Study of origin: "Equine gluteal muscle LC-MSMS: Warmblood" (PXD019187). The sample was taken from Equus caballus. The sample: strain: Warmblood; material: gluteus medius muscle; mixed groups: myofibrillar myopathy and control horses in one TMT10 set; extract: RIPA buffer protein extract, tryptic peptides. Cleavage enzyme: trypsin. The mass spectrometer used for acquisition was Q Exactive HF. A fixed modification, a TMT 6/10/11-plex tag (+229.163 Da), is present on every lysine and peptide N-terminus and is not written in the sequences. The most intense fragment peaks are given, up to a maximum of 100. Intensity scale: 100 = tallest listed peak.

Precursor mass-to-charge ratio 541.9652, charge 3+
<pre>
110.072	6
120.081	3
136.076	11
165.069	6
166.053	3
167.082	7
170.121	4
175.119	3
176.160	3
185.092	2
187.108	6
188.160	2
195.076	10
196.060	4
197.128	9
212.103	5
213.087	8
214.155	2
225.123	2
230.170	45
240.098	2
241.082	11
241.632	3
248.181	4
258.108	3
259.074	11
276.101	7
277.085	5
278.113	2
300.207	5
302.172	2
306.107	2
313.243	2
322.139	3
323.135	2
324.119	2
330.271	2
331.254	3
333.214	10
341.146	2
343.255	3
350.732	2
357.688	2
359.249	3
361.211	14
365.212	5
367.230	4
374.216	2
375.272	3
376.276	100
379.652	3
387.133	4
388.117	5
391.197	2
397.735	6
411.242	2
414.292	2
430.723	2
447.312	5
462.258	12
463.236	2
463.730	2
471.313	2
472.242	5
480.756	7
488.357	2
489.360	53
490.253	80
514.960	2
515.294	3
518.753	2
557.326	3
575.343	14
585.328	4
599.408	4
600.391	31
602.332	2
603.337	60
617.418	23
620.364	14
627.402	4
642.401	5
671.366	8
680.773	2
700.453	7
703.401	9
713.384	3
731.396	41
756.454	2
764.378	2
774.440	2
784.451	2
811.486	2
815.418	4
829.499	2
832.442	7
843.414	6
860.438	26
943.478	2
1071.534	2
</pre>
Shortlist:
  MEIQEM(+15.99)QLK: 0.50
  MELQEM(+15.99)QLK: 0.50
Mass alone cannot separate the I and L versions.
Observed mass: 1622.874 Da
Assigned peaks for the leading candidate: tag ion 230.170, int. QE-H2O 240.098, int. QE 258.108, int. EM(+15.99)-H2O 259.074, int. M(+15.99)Q 276.101, int. EM(+15.99) 277.085, a1+ 333.214, y1-NH3+ 359.249, b1+ 361.211, y4-NH3++ 374.216, y1+ 376.276, a2+ 462.258, b2-H2O+ 472.242, y2+ 489.360, b2+ 490.253, a3+ 575.343, b3-H2O+ 585.328, y3-H2O+ 599.408, y3-NH3+ 600.391, b3+ 603.337, y3+ 617.418, y4-CH4SO+ 700.453, a4+ 703.401, b4-H2O+ 713.384, b4+ 731.396, y5-CH4SO+ 829.499, a5+ 832.442, b5-NH3+ 843.414, b5+ 860.438, b6-CH4SO+ 943.478, b7-CH4SO+ 1071.534